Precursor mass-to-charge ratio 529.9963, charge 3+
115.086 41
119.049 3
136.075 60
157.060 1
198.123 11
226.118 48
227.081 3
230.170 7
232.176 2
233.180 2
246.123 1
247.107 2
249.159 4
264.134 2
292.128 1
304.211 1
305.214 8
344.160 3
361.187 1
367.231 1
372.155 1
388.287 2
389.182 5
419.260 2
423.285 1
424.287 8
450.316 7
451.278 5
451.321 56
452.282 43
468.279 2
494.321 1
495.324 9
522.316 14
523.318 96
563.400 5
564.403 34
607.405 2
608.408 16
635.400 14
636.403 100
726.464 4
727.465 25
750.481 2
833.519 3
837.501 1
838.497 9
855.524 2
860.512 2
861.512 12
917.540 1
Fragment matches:
136.08	imm. Y
198.12	PQ-28 internal
226.12	PQ internal
264.13	QY-28 internal
292.13	QY internal
305.21	intact tag
389.18	PQY internal
424.29	a1
451.32	y1
452.28	b1
468.28	y5-17^2
495.32	a2
523.32	b2
564.40	y2
608.41	a3
636.40	b3
727.47	y3
833.52	a5
838.50	y4-17
855.52	y4
861.51	b5
Leading candidate: (tmtpro)-FALPQYLK(tmtpro) (prob. 99%)
Elemental formula: C65[13C]14H124N12[15N]4O17
Theoretical neutral mass: 1586.9681 Da
Precursor error: -0.7 ppm
Matched intensity: 80%
Bond coverage: 7 of 7
Source protein: Alpha-S2-casein (CSN1S2, P02663)
Taxon: Bos taurus
Observed mass: 1586.967 Da

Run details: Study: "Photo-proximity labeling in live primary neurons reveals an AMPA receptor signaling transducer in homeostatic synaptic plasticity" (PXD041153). This one is from Rattus norvegicus. Recorded for this sample: material: primary neurons. Protein digestion was performed with trypsin. The peptides were measured on Orbitrap Exploris 480. Fragment m/z values are singly charged equivalents where a charge could be assigned, and as recorded otherwise.